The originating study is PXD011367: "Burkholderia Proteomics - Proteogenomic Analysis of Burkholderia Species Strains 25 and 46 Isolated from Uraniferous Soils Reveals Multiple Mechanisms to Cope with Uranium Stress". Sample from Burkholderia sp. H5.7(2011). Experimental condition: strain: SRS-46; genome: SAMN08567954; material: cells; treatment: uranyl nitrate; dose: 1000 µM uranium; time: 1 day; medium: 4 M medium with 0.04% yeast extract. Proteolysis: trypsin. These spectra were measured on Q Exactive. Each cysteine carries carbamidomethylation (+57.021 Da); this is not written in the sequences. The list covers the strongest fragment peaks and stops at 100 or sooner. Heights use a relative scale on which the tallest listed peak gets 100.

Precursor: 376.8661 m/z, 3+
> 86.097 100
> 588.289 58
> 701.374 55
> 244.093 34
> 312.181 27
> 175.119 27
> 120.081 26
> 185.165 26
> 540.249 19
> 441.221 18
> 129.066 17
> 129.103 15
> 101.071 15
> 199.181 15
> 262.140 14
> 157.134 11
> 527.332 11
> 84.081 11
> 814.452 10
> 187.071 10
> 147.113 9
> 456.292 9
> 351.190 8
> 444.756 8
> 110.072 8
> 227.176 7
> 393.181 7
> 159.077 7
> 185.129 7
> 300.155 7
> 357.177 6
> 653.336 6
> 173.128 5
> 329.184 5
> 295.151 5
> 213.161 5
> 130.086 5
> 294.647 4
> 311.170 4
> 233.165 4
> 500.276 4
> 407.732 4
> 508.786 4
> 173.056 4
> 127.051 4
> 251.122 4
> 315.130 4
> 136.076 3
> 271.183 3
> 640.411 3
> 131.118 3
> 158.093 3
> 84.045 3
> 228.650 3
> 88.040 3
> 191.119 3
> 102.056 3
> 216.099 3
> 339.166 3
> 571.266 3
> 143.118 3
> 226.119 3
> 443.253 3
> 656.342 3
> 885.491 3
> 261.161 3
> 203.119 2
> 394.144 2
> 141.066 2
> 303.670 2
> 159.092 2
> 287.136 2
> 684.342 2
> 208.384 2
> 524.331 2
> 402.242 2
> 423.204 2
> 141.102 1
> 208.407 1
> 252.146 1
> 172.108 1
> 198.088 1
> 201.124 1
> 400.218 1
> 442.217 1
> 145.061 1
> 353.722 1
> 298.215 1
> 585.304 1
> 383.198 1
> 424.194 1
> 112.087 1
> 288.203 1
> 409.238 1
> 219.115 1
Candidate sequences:
#1 AGDALLFEHR - 99%
Elemental formula: C50H77N15O15 | Precursor error: +3.6 ppm | Intensity explained: 69% | Backbone bonds with an ion: 8 of 9 | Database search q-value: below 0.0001 | Protein match: Prolyl 4-hydroxylase alpha subunit Fe(2+) 2OG dioxygenase domain-containing protein (BW685_12780, A0A1R1JCR2) | Location: 72-81 | Observed mass: 1127.576 Da | Order not fixed by the main ion series: A1-G2
Assigned peaks:
* 84.045 = immonium E-H2O
* 86.097 = immonium L/I
* 88.040 = immonium D
* 101.071 = a2
* 102.056 = immonium E
* 110.072 = immonium H
* 112.087 = immonium R-NH3
* 120.081 = immonium F
* 129.066 = b2
* 145.061 = internal-GD-CO
* 157.134 = internal-AL-CO
* 158.093 = y1-NH3
* 159.077 = internal-DA-CO
* 173.056 = internal-GD
* 175.119 = y1
* 185.129 = internal-AL
* 187.071 = internal-DA
* 199.181 = internal-LL-CO
* 216.099 = a3
* 227.176 = internal-LL
* 233.165 = internal-LF-CO
* 244.093 = b3
* 261.161 = internal-LF
* 287.136 = a4
* 294.647 = y4^2
* 295.151 = y2-NH3
* 298.215 = internal-ALL
* 300.155 = internal-DAL
* 312.181 = y2
* 315.130 = b4
* 351.190 = y5^2
* 357.177 = internal-GDAL
* 407.732 = y6^2
* 424.194 = y3-NH3
* 441.221 = y3
* 443.253 = y7^2
* 571.266 = y4-NH3
* 588.289 = y4
* 684.342 = y5-NH3
* 701.374 = y5
* 814.452 = y6
* 885.491 = y7